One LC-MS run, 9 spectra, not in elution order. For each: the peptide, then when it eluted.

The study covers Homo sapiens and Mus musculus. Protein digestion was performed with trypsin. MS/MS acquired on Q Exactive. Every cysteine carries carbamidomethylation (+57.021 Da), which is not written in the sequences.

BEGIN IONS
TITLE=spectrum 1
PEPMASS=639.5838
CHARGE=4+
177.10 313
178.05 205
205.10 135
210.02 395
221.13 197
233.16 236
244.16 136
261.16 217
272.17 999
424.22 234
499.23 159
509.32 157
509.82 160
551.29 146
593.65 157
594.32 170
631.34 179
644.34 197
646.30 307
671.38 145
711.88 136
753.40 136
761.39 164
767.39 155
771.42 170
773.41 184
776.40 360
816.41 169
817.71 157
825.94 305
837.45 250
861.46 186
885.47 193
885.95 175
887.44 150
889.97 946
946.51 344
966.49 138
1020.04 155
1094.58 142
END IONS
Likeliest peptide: QAVSMFLGAVEEAKKEGGTVVYGGK
Match probability: 0.99
Peak identities: y3+ at 261.16 | y4+ at 424.22 | b5-H2O+ at 499.23 | y18+++ at 593.65 | y19+++ at 631.34 | b6-H2O+ at 646.30 | y14++ at 711.88 | y15-H2O++ at 767.39 | y15++ at 776.40 | b8-H2O+ at 816.41 | y16++ at 825.94 | y9+ at 837.45 | y17++ at 861.46 | b9-H2O+ at 887.44 | y18++ at 889.97 | y19++ at 946.51 | y10+ at 966.49 | y20++ at 1020.04 | y11+ at 1094.58
Recorded at 132.2 min

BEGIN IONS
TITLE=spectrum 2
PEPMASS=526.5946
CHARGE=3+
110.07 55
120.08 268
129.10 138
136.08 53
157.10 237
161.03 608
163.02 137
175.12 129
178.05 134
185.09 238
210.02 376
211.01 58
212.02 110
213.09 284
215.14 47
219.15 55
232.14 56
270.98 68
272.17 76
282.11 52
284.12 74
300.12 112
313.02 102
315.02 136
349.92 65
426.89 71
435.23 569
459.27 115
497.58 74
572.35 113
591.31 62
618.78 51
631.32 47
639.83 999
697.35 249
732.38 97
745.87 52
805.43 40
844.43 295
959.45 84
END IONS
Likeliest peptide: SPDPYRLAQDPYR
Match probability: 0.99
Peak identities: imm Y at 136.08 | a2+ at 157.10 | y1+ at 175.12 | b2+ at 185.09 | internal PD at 213.09 | b3-H2O+ at 282.11 | b3+ at 300.12 | y10+++ at 426.89 | y3+ at 435.23 | y12+++ at 497.58 | y9++ at 591.31 | y10-NH3++ at 631.32 | y10++ at 639.83 | y11++ at 697.35 | y12++ at 745.87 | y7-H2O+ at 844.43
Recorded at 87.2 min

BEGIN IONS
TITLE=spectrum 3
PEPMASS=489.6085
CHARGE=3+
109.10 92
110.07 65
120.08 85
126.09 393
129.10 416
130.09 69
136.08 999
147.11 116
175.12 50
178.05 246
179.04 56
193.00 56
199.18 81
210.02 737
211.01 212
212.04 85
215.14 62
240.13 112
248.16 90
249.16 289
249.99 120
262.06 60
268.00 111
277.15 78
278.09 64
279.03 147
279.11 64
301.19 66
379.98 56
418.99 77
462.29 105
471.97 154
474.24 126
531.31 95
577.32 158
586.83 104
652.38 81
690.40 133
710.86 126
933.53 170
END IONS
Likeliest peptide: YLEKSGVLDTLTK
Match probability: 0.99
Peak identities: y1-H2O+ at 129.10 | y1-NH3+ at 130.09 | imm Y at 136.08 | y1+ at 147.11 | y2+ at 248.16 | a2+ at 249.16 | b2+ at 277.15 | y4+ at 462.29 | y10++ at 531.31 | y5+ at 577.32 | y11-H2O++ at 586.83 | y12++ at 652.38 | y6+ at 690.40 | y9+ at 933.53
Recorded at 93.8 min

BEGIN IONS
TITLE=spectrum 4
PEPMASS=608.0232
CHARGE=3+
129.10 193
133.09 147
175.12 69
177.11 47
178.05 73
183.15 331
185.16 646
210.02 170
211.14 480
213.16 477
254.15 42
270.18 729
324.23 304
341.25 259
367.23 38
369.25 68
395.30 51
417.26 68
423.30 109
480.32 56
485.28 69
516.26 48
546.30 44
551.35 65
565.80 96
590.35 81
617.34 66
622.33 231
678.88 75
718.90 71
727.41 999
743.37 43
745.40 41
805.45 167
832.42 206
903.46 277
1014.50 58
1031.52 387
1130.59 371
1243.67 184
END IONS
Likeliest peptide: VLGVPIIVQASQAEKNR
Match probability: 0.99
Peak identities: y1+ at 175.12 | internal PI-CO at 183.15 | a2+ at 185.16 | internal PI at 211.14 | b2+ at 213.16 | internal GVP at 254.15 | b3+ at 270.18 | internal PII at 324.23 | a4+ at 341.25 | internal LGVP at 367.23 | b4+ at 369.25 | y3+ at 417.26 | internal VPII at 423.30 | y9++ at 516.26 | y4+ at 546.30 | internal PIIVQ at 551.35 | y10++ at 565.80 | y5+ at 617.34 | y11++ at 622.33 | y12++ at 678.88 | y13-NH3++ at 718.90 | y13++ at 727.41 | y6+ at 745.40 | y15++ at 805.45 | y7+ at 832.42 | y8+ at 903.46 | y9-NH3+ at 1014.50 | y9+ at 1031.52 | y10+ at 1130.59 | y11+ at 1243.67
Recorded at 113.5 min

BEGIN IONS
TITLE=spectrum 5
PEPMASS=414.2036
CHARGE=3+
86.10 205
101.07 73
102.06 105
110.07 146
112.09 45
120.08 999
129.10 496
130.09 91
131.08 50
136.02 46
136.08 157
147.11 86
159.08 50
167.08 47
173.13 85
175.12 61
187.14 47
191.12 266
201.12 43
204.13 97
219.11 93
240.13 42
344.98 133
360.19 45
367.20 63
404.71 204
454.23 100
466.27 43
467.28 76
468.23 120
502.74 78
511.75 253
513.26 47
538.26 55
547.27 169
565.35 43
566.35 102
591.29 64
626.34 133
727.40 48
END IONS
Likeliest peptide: FASSEKHSYGK
Match probability: 0.99
Peak identities: imm E at 102.06 | imm H at 110.07 | imm F at 120.08 | y1-H2O+ at 129.10 | y1-NH3+ at 130.09 | internal AS-CO at 131.08 | imm Y at 136.08 | y1+ at 147.11 | internal AS at 159.08 | a2+ at 191.12 | y2+ at 204.13 | b2+ at 219.11 | y6++ at 360.19 | y3+ at 367.20 | y4+ at 454.23 | y8++ at 468.23 | y9-H2O++ at 502.74 | y9++ at 511.75 | y10-H2O++ at 538.26 | y10++ at 547.27 | y5+ at 591.29
Recorded at 24.1 min

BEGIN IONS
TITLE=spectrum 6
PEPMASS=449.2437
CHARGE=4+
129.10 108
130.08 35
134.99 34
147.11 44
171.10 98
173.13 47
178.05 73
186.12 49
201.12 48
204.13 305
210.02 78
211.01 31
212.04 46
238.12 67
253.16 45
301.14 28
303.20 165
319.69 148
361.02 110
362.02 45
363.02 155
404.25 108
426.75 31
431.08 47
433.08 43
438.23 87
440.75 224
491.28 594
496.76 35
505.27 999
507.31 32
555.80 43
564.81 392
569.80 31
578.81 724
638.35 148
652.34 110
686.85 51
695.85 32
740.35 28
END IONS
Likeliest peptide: IRPRDLEEFFSTVGK
Match probability: 0.99
Peak identities: y1-H2O+ at 129.10 | y1-NH3+ at 130.08 | y1+ at 147.11 | internal TV-CO at 173.13 | y2-H2O+ at 186.12 | internal TV at 201.12 | y2+ at 204.13 | b2-NH3+ at 253.16 | y3+ at 303.20 | b5++ at 319.69 | y4+ at 404.25 | b7++ at 440.75 | y5+ at 491.28 | b8-NH3++ at 496.76 | b8++ at 505.27 | b9-H2O++ at 569.80 | b9++ at 578.81 | y6+ at 638.35 | b10++ at 652.34 | b11-H2O++ at 686.85 | internal PRDLEE at 740.35
Recorded at 139.1 min

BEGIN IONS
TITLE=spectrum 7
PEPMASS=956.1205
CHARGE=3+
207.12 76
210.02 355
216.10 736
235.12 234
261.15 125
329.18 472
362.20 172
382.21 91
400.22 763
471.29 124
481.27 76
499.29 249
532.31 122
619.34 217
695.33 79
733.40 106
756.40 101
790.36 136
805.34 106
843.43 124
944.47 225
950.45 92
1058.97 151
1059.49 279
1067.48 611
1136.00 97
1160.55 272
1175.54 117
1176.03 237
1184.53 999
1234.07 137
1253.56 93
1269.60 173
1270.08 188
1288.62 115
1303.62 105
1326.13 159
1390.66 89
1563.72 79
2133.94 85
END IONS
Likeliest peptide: SQLAVPHPETQDSSTQTDTSHSGITNK
Match probability: 0.99
Peak identities: internal PH-CO at 207.12 | b2+ at 216.10 | internal PH at 235.12 | y2+ at 261.15 | b3+ at 329.18 | y3+ at 362.20 | b4-H2O+ at 382.21 | b4+ at 400.22 | a5+ at 471.29 | b5-H2O+ at 481.27 | b5+ at 499.29 | y5+ at 532.31 | y6+ at 619.34 | y13++ at 695.33 | b7+ at 733.40 | y7+ at 756.40 | y8+ at 843.43 | y9+ at 944.47 | precursor-NH3+++ at 950.45 | y20-NH3++ at 1058.97 | y10+ at 1059.49 | y20++ at 1067.48 | y21++ at 1136.00 | y11+ at 1160.55 | y22-H2O++ at 1175.54 | y22-NH3++ at 1176.03 | y22++ at 1184.53 | y23++ at 1234.07 | y24++ at 1269.60 | y12+ at 1288.62 | b12+ at 1303.62 | y25++ at 1326.13 | b13+ at 1390.66 | y15+ at 1563.72 | y20+ at 2133.94
Recorded at 69.0 min

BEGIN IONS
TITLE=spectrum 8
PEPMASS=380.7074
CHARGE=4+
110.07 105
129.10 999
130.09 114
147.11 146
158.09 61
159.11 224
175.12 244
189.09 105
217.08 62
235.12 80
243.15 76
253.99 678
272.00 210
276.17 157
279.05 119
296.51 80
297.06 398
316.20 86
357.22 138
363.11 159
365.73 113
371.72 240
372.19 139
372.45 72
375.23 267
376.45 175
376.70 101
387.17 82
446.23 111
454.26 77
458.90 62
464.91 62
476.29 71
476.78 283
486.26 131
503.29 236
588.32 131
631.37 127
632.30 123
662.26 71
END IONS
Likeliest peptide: KSESDKDVKQVTR
Match probability: 0.99
Peak identities: y1-NH3+ at 158.09 | y1+ at 175.12 | y4-H2O++ at 243.15 | y2+ at 276.17 | y5++ at 316.20 | y3-H2O+ at 357.22 | y6++ at 365.73 | y3+ at 375.23 | precursor-NH3++++ at 376.45 | precursor-NH3++++ isotope at 376.70 | b7-NH3++ at 387.17 | y4-NH3+ at 486.26 | y4+ at 503.29 | y10++ at 588.32
Recorded at 24.0 min

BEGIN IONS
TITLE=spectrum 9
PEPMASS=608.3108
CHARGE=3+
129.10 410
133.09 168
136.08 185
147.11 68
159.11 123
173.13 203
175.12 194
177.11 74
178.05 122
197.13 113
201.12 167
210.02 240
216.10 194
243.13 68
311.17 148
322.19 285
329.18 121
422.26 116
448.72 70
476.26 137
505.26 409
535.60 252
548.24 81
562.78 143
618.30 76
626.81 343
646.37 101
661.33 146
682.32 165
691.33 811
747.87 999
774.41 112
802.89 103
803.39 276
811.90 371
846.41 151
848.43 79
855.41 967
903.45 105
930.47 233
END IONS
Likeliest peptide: ISQLEQDLASMREFR
Match probability: 0.99
Peak identities: a2+ at 173.13 | y1+ at 175.12 | b2+ at 201.12 | internal SQ at 216.10 | internal LE at 243.13 | b3-H2O+ at 311.17 | y2+ at 322.19 | b3+ at 329.18 | y7++ at 448.72 | y8++ at 505.26 | y9++ at 562.78 | y10-NH3++ at 618.30 | y10++ at 626.81 | y11-H2O++ at 682.32 | y11++ at 691.33 | y12++ at 747.87 | y13-H2O++ at 802.89 | y13-NH3++ at 803.39 | y13++ at 811.90 | y14-H2O++ at 846.41 | y14++ at 855.41
Likely co-fragmented peptide: RFDEILEASDGIMVAR/3 at m/z 607.98, with y4+ at 476.26 | b4+ at 548.24 | y6+ at 646.37 | b5+ at 661.33 | b6+ at 774.41 | y8+ at 848.43 | b7+ at 903.45
Recorded at 130.6 min